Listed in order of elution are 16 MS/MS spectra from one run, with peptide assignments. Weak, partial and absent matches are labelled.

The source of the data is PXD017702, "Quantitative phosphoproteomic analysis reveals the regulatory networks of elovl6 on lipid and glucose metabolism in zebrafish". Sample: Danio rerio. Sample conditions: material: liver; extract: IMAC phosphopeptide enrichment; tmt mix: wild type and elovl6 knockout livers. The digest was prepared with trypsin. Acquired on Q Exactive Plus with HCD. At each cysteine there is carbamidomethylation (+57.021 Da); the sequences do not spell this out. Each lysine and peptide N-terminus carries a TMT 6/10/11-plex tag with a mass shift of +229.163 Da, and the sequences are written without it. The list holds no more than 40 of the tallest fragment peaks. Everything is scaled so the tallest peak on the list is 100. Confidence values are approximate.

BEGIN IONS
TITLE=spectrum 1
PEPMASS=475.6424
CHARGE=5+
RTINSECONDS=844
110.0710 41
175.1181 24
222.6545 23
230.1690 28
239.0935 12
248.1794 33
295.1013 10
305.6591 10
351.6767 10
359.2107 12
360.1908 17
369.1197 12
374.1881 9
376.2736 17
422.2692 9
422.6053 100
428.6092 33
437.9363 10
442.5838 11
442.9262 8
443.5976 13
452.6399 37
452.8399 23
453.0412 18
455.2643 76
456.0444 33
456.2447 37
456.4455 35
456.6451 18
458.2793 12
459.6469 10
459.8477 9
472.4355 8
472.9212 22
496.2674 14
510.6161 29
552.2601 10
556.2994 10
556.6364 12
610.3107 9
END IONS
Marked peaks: {"y1 +R": 175.1181, "y3++ +LR": 222.6545, "b1 +E": 359.2107, "b2 +H": 496.2674, "b3 +N": 610.3107, "b3++": 305.6591, "b4++ +H": 374.1881, "precursor-H3PO4^5": 456.0444, "immonium H": 110.0710, "intact tag": 230.1690, "precursor-H3PO4^5 isotope": 456.2447, "precursor-H3PO4^5 2nd isotope": 456.4455, "precursor-H3PO4^5 3rd isotope": 456.6451}
Assignment: EHNHLKQS(+79.97)CEELRR
Certainty: 90%
Precursor error: -0.9 ppm
Taxon: Danio rerio
Precursor neutral mass: 2373.176 Da

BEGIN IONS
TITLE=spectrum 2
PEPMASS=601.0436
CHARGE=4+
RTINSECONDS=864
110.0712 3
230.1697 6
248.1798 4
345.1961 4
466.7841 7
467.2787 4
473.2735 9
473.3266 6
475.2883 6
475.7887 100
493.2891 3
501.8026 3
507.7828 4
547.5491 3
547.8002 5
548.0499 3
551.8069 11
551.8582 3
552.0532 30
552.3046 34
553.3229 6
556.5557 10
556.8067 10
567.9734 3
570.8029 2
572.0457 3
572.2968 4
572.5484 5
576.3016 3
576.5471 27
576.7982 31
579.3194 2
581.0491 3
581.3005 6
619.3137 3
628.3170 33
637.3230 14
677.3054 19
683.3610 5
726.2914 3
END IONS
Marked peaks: {"y2 +PK": 473.3266, "y6++": 475.7887, "b1 +D": 345.1961, "b4++ +QKD": 473.2735, "b8++": 726.2914, "y6-H2O++": 466.7841, "y6-NH3++": 467.2787, "b5-H3PO4++": 507.7828, "b8-H3PO4++": 677.3054, "precursor-H3PO4++++": 576.5471, "immonium H": 110.0712, "intact tag": 230.1697, "precursor-H3PO4++++ isotope": 576.7982}
Assignment: DQKDS(+79.97)GS(+79.97)DPSHRPK
Certainty: 85%
Could also be: anything else - 15%
Precursor error: +0.3 ppm
Taxon: Danio rerio
Precursor neutral mass: 2400.145 Da

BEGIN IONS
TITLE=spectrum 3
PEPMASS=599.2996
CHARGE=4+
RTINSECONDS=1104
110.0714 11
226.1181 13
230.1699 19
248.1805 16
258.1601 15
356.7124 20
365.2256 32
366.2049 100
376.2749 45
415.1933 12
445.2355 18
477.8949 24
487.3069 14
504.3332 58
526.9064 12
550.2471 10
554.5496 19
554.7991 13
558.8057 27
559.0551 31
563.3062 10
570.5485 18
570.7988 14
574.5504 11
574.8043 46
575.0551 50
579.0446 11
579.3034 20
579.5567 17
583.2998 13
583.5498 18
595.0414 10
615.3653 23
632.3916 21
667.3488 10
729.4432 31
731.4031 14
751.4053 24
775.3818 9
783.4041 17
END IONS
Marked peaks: {"y1 +K": 376.2749, "y2 +Q": 504.3332, "y3 +Q": 632.3916, "y4 +P": 729.4432, "y4++": 365.2256, "y11++": 783.4041, "b2++ +ER": 258.1601, "b4++ +FS(+79.97)": 415.1933, "b9+++": 477.8949, "b10+++ +M(+15.99)": 526.9064, "y2-NH3": 487.3069, "y3-NH3": 615.3653, "y4-NH3++": 356.7124, "y11-CH4SO++": 751.4053, "b4-H3PO4": 731.4031, "b4-H3PO4++": 366.2049, "b9-H3PO4++": 667.3488, "precursor-H3PO4++++": 574.8043, "precursor-CH4SO++++": 583.2998, "precursor-NH3++++": 595.0414, "int PQ": 226.1181, "immonium H": 110.0714, "intact tag": 230.1699, "precursor-H3PO4++++ isotope": 575.0551, "precursor-CH4SO++++ isotope": 583.5498}
Assignment: ERFS(+79.97)PPRHDM(+15.99)SPQQK
Certainty: 99%
Precursor error: -1.0 ppm
Taxon: Danio rerio
Precursor neutral mass: 2393.169 Da

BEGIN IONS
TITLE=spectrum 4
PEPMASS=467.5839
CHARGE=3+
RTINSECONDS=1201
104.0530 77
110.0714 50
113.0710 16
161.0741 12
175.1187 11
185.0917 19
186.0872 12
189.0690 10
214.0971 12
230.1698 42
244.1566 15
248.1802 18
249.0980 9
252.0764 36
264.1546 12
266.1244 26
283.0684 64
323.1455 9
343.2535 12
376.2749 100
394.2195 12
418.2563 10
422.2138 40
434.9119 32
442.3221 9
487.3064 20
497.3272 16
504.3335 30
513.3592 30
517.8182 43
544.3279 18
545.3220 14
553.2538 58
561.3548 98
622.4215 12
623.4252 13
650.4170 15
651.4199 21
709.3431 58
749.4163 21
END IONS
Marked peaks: {"y1 +K": 376.2749, "y2 +Q": 504.3335, "y3 +G": 561.3548, "b3 +SAV": 487.3064, "y2-NH3++": 244.1566, "y3-NH3": 544.3279, "intact tag": 230.1698}
Assignment: SAVS(+79.97)WGQK
Certainty: 90%
Could also be: S(+79.97)AVSWGQK - 5%
The site of the modification is ambiguous.
Precursor error: +2.3 ppm
Taxon: Danio rerio
Precursor neutral mass: 1399.730 Da

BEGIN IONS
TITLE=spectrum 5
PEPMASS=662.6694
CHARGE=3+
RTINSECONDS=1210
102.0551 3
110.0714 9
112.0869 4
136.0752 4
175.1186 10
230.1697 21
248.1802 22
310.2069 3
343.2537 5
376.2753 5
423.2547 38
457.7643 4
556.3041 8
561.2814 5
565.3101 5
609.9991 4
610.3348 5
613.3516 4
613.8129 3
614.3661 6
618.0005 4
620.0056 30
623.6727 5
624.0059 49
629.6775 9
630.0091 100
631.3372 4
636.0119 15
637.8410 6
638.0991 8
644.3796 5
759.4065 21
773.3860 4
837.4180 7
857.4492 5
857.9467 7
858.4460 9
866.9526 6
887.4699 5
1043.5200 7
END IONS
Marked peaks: {"y1 +R": 175.1186, "y3++ +KS": 310.2069, "y5++ +PE": 423.2547, "b1 +L": 343.2537, "b4 +ATE": 644.3796, "b5 +D": 759.4065, "b6 +Q": 887.4699, "y6-H3PO4++": 457.7643, "y8-H3PO4++": 565.3101, "y12-H3PO4++": 773.3860, "b8-H3PO4": 1043.5200, "b12-H3PO4++": 857.4492, "precursor-H3PO4+++": 630.0091, "immonium E": 102.0551, "immonium R-NH3": 112.0869, "intact tag": 230.1697, "b12-H3PO4++ isotope": 857.9467, "b12-H3PO4++ 2nd isotope": 858.4460}
Assignment: LATEDQSS(+79.97)PEKSR
Certainty: 95%
Precursor error: -0.4 ppm
Taxon: Danio rerio
Precursor neutral mass: 1984.986 Da

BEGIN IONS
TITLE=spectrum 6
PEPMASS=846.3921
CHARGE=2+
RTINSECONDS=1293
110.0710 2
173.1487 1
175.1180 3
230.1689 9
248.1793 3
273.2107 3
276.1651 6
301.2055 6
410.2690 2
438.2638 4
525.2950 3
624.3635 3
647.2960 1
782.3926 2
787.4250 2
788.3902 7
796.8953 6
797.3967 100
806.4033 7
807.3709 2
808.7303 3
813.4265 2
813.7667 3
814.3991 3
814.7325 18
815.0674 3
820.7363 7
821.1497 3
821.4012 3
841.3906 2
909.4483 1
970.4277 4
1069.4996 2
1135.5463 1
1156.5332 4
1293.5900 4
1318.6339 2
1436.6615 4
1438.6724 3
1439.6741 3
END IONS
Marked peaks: {"y1 +R": 175.1180, "y2 +T": 276.1651, "b1 +A": 301.2055, "b2 +H": 438.2638, "b3 +S": 525.2950, "b4 +V": 624.3635, "b5 +Y": 787.4250, "y9-H3PO4": 807.3709, "y10-H3PO4": 970.4277, "y11-H3PO4": 1069.4996, "y12-H3PO4": 1156.5332, "y13-H3PO4": 1293.5900, "y13-H3PO4++": 647.2960, "b12-H3PO4": 1318.6339, "a1": 273.2107, "a2": 410.2690, "precursor-H3PO4++": 797.3967, "immonium H": 110.0710, "intact tag": 230.1689}
Assignment: AHSVYGGSFGGS(+79.97)TR
Certainty: 55%
Could also be: AHSVYGGS(+79.97)FGGSTR - 45%
The site of the modification is ambiguous.
Taxon: Danio rerio
Precursor neutral mass: 1690.770 Da

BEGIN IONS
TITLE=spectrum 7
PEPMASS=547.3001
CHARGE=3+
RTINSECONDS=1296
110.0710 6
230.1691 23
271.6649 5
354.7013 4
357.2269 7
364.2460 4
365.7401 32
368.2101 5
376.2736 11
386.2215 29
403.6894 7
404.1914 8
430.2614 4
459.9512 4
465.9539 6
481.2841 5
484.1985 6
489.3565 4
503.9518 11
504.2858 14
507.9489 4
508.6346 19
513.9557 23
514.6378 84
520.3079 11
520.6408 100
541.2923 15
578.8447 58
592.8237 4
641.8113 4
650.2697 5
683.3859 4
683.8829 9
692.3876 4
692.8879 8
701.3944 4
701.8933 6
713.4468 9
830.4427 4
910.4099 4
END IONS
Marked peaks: {"y1 +K": 376.2736, "y4++ +PTR": 365.7401, "y5++ +E": 430.2614, "y8++ +PSL": 578.8447, "b2 +SS(+79.97)": 484.1985, "b6": 910.4099, "y4-NH3": 713.4468, "y4-NH3++": 357.2269, "b2-H3PO4": 386.2215, "b4-H2O": 650.2697, "b5-H3PO4": 683.3859, "precursor-H3PO4+++": 514.6378, "precursor-H2O+++": 541.2923, "intact tag": 230.1691}
Assignment: SS(+79.97)PSLEPTRK
Certainty: 80%
Could also be: S(+79.97)SPSLEPTRK - 10%
The site of the modification is ambiguous.
Taxon: Danio rerio
Precursor neutral mass: 1638.878 Da

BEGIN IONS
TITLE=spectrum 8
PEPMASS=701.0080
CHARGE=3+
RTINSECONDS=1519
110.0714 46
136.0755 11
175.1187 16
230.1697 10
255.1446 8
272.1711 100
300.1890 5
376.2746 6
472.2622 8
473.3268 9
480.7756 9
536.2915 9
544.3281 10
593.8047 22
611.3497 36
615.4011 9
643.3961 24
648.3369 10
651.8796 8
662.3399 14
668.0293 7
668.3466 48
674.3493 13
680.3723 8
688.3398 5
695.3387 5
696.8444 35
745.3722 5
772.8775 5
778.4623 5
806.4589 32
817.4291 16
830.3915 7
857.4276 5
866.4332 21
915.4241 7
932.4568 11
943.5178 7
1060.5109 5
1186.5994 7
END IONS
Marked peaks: {"y1 +R": 175.1187, "y2 +P": 272.1711, "y5 +PLE": 611.3497, "b4": 544.3281, "b5 +V": 643.3961, "b6 +Y": 806.4589, "b7 +H": 943.5178, "b7++": 472.2622, "b8++ +Q": 536.2915, "b9 +D": 1186.5994, "b9++": 593.8047, "b10++ +H": 662.3399, "y2-NH3": 255.1446, "y6-H3PO4": 680.3723, "y7-H3PO4": 817.4291, "y8-H3PO4": 932.4568, "y9-H3PO4": 1060.5109, "b11-H3PO4++": 696.8444, "b12-H3PO4++": 745.3722, "b14-H3PO4++": 866.4332, "a5": 615.4011, "a6": 778.4623, "precursor-H3PO4+++": 668.3466, "immonium H": 110.0714, "immonium Y": 136.0755, "intact tag": 230.1697}
Assignment: GLSGVYHQDHS(+79.97)PLEPR
Certainty: 99%
Precursor error: +1.4 ppm
Taxon: Danio rerio
Precursor neutral mass: 2100.002 Da

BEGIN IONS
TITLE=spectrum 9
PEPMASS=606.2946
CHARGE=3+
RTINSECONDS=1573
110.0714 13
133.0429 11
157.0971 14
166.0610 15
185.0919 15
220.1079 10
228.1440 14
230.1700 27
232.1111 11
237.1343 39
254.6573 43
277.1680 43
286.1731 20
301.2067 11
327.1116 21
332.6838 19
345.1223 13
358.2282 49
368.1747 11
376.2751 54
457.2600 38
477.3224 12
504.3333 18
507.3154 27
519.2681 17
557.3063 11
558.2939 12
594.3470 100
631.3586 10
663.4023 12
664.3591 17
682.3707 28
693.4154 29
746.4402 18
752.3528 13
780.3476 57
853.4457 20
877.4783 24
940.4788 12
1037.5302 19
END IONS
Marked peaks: {"y1 +K": 376.2751, "y2 +M": 507.3154, "y3 +S": 594.3470, "y4 +V": 693.4154, "y5 +C": 853.4457, "y6 +S": 940.4788, "y7 +P": 1037.5302, "y7++": 519.2681, "b1 +A": 301.2067, "b5": 780.3476, "b3-H3PO4": 457.2600, "b5-H3PO4": 682.3707, "a5": 752.3528, "int PS-CO": 157.0971, "int PS": 185.0919, "int PSC-H2O": 327.1116, "int PSC": 345.1223, "immonium C(cam)": 133.0429, "intact tag": 230.1700}
Assignment: ASS(+79.97)PQPSCVSMK
Certainty: 85%
Could also be: AS(+79.97)SPQPSCVSMK - 15%
The site of the modification is ambiguous.
Precursor error: -2.5 ppm
Taxon: Danio rerio
Precursor neutral mass: 1815.862 Da

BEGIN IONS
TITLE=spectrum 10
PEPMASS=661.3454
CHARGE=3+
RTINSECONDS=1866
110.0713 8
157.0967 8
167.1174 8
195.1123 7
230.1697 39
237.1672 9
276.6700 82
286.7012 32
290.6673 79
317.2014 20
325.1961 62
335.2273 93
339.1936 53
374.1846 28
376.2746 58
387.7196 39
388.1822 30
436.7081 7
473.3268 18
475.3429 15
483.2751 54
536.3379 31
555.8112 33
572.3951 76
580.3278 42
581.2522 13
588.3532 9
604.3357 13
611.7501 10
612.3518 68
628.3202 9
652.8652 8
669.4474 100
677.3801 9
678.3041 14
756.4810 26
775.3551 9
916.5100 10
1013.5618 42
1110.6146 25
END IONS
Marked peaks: {"y1 +K": 376.2746, "y2 +V": 475.3429, "y3 +P": 572.3951, "y3++": 286.7012, "y4 +P": 669.4474, "y4++": 335.2273, "y5 +S": 756.4810, "y6 +C": 916.5100, "y7 +P": 1013.5618, "y8 +P": 1110.6146, "y8++": 555.8112, "y9++ +P": 604.3357, "y10++ +P": 652.8652, "b1 +S": 317.2014, "b3 +PS(+79.97)": 581.2522, "b4 +P": 678.3041, "b5 +P": 775.3551, "b3-H3PO4": 483.2751, "b4-H3PO4": 580.3278, "b5-H3PO4": 677.3801, "int PP-CO": 167.1174, "int PP": 195.1123, "intact tag": 230.1697}
Assignment: SPS(+79.97)PPPPPCSPPVK
Certainty: 95%
Precursor error: -0.3 ppm
Taxon: Danio rerio
Precursor neutral mass: 1981.014 Da

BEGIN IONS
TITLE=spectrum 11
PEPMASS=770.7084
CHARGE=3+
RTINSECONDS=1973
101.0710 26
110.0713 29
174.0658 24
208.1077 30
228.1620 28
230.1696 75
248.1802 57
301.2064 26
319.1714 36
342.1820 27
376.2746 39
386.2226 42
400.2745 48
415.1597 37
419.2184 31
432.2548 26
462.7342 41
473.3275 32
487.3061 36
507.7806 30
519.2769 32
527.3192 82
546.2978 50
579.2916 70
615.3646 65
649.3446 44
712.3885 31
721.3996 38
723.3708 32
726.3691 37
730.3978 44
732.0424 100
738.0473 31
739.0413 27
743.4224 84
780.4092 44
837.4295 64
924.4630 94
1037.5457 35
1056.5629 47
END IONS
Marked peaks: {"y3 +SGR": 319.1714, "y4 +L": 432.2548, "y5 +N": 546.2978, "y6++ +H": 342.1820, "y7 +P": 780.4092, "y8 +G": 837.4295, "y8++": 419.2184, "y9 +S": 924.4630, "y9++": 462.7342, "y10 +L": 1037.5457, "y10++": 519.2769, "b1 +A": 301.2064, "b2 +V": 400.2745, "b3 +S": 487.3061, "b4 +Q": 615.3646, "b5 +Q": 743.4224, "precursor-H3PO4+++": 738.0473, "immonium Q": 101.0710, "immonium H": 110.0713, "intact tag": 230.1696}
Assignment: AVSQQTS(+79.97)FDLSGPHNLSGR
Certainty: 75%
Could also be: AVSQQT(+79.97)SFDLSGPHNLSGR - 20%
The site of the modification is ambiguous.
Taxon: Danio rerio
Precursor neutral mass: 2309.103 Da

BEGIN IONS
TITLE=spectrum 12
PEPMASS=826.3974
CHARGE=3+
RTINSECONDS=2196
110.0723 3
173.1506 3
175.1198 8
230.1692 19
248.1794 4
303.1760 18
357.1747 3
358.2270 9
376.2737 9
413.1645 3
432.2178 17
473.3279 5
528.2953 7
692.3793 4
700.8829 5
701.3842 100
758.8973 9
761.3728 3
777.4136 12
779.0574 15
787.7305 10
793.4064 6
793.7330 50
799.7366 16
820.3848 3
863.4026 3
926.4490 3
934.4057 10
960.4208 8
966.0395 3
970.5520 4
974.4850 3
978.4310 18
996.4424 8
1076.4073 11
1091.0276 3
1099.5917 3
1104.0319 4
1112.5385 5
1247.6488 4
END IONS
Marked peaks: {"y1 +R": 175.1198, "y2 +Q": 303.1760, "y3 +E": 432.2178, "y6 +ITD": 761.3728, "y9++ +PWK": 701.3842, "y10++ +D": 758.8973, "y13++ +GYD": 926.4490, "b1 +Q": 358.2270, "b7": 1076.4073, "y9-H2O++": 692.3793, "b3-H3PO4": 528.2953, "b6-H3PO4": 863.4026, "b7-H3PO4": 978.4310, "b13-H3PO4++": 974.4850, "precursor-H3PO4+++": 793.7330, "precursor-H2O+++": 820.3848, "int PWKITD": 970.5520, "intact tag": 230.1692}
Assignment: QTS(+79.97)GYDDPWKITDEQR
Certainty: 75%
Could also be: QT(+79.97)SGYDDPWKITDEQR - 25%
The site of the modification is ambiguous.
Taxon: Danio rerio
Precursor neutral mass: 2476.170 Da

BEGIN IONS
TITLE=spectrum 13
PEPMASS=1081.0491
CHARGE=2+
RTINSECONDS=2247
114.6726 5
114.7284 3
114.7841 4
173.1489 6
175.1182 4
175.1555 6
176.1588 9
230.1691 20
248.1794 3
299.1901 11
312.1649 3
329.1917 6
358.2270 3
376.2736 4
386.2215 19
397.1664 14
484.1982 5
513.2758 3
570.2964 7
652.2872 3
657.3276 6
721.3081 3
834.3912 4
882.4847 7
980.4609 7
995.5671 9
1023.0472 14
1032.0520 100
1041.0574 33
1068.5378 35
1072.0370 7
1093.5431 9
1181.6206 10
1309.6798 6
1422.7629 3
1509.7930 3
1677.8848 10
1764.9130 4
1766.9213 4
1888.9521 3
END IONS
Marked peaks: {"y1 +R": 175.1182, "y3 +PG": 329.1917, "y5 +PS": 513.2758, "y6 +G": 570.2964, "y7 +S": 657.3276, "y12": 1068.5378, "y13 +L": 1181.6206, "y14 +Q": 1309.6798, "y15 +L": 1422.7629, "y16 +S": 1509.7930, "y18 +PA": 1677.8848, "y19 +S": 1764.9130, "b1 +S(+79.97)": 397.1664, "b2 +S": 484.1982, "b4 +PA": 652.2872, "b7 +SLQ": 980.4609, "b8 +L": 1093.5431, "y3-NH3": 312.1649, "b2-H3PO4": 386.2215, "b5-H2O": 721.3081, "b6-H2O": 834.3912, "b7-H3PO4": 882.4847, "b8-H3PO4": 995.5671, "precursor-H3PO4++": 1032.0520, "precursor-H2O++": 1072.0370, "intact tag": 230.1691}
Assignment: S(+79.97)SPASLQLPAGSVSGPSPGR
Certainty: 98%
Precursor error: +2.7 ppm
Taxon: Danio rerio
Precursor neutral mass: 2160.084 Da

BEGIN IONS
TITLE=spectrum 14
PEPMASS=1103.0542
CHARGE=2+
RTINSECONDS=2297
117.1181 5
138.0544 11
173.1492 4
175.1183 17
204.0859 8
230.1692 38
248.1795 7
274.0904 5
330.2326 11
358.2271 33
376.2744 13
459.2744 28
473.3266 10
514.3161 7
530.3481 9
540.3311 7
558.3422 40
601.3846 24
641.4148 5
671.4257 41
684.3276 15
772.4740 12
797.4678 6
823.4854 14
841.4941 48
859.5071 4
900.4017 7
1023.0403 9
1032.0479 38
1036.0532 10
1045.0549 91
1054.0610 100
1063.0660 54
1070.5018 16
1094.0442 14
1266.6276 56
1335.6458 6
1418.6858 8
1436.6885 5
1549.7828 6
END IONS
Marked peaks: {"y1 +R": 175.1183, "y6": 684.3276, "y8 +SE": 900.4017, "y10 +GL": 1070.5018, "y12 +PV": 1266.6276, "b1 +Q": 358.2271, "b2 +T": 459.2744, "b3 +V": 558.3422, "b4 +L": 671.4257, "b5 +T": 772.4740, "y13-H3PO4": 1335.6458, "y14-H3PO4": 1436.6885, "y15-H3PO4": 1549.7828, "b3-H2O": 540.3311, "b6-H3PO4": 841.4941, "a1": 330.2326, "a3": 530.3481, "precursor-H3PO4++": 1054.0610, "precursor-H2O++": 1094.0442, "intact tag": 230.1692}
Assignment: QTVLTS(+79.97)PVGLSEGSTTYR
Certainty: 99%
Precursor error: +0.4 ppm
Taxon: Danio rerio
Precursor neutral mass: 2204.094 Da

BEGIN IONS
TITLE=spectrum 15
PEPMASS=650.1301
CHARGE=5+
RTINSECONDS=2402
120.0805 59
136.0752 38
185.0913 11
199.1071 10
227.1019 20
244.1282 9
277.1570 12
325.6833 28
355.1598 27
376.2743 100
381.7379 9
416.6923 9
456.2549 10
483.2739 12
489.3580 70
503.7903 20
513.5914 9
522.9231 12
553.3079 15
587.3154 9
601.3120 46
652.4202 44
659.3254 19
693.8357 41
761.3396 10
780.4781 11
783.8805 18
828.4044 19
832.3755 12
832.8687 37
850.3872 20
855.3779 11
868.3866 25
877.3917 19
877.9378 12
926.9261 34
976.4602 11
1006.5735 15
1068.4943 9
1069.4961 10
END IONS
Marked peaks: {"y1 +K": 376.2743, "y2 +I": 489.3580, "y3 +Y": 652.4202, "y4 +Q": 780.4781, "y6 +PE": 1006.5735, "y6++": 503.7903, "b10++": 659.3254, "b14++": 877.3917, "b15++ +V": 926.9261, "b16++ +V": 976.4602, "b11-H3PO4++": 693.8357, "b13-H2O++": 832.8687, "b14-H3PO4++": 828.4044, "b14-H2O++": 868.3866, "b15-H3PO4++": 877.9378, "b18-H2O++": 1068.4943, "int SP": 185.0913, "int PT": 199.1071, "int PE": 227.1019, "int PEQ": 355.1598, "int EVRA": 456.2549, "immonium Y": 136.0752}
Assignment: GTETEEVRADS(+79.97)PTAVVTTSPEQYIK
Certainty: 85%
Could also be: anything else - 15%
Precursor error: +1.0 ppm
Taxon: Danio rerio
Precursor neutral mass: 3245.614 Da

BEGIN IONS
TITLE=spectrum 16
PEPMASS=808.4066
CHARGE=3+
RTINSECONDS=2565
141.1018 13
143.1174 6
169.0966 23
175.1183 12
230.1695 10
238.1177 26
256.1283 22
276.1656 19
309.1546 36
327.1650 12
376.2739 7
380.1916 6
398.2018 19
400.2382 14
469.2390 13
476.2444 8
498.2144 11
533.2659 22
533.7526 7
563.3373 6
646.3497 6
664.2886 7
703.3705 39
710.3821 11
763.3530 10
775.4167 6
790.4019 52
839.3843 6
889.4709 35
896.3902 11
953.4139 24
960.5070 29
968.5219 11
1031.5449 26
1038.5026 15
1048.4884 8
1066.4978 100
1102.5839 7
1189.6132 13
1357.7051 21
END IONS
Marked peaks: {"y1 +R": 175.1183, "y2 +T": 276.1656, "y4 +AE": 476.2444, "y5 +G": 533.2659, "y6 +I": 646.3497, "y7 +G": 703.3705, "y8 +S": 790.4019, "y9 +V": 889.4709, "y10 +A": 960.5070, "y11 +A": 1031.5449, "y12 +A": 1102.5839, "y13 +S": 1189.6132, "y15 +PA": 1357.7051, "b2 +TS(+79.97)": 498.2144, "b6": 896.3902, "b7 +G": 953.4139, "b8 +I": 1066.4978, "b2-H3PO4": 400.2382, "b4-H2O": 664.2886, "b5-H2O": 763.3530, "b8-H3PO4": 968.5219, "b8-H2O": 1048.4884, "a8": 1038.5026, "int PA-CO": 141.1018, "int PA": 169.0966, "int PAS-H2O": 238.1177, "int PAS": 256.1283, "int PASA": 327.1650, "int PASAA": 398.2018, "int PASAAA": 469.2390, "intact tag": 230.1695}
Assignment: TS(+79.97)PSVDGIPASAAAVSGIGAETR
Certainty: 85%
Could also be: T(+79.97)SPSVDGIPASAAAVSGIGAETR - 10%
The site of the modification is ambiguous.
Precursor error: +1.5 ppm
Taxon: Danio rerio
Precursor neutral mass: 2422.198 Da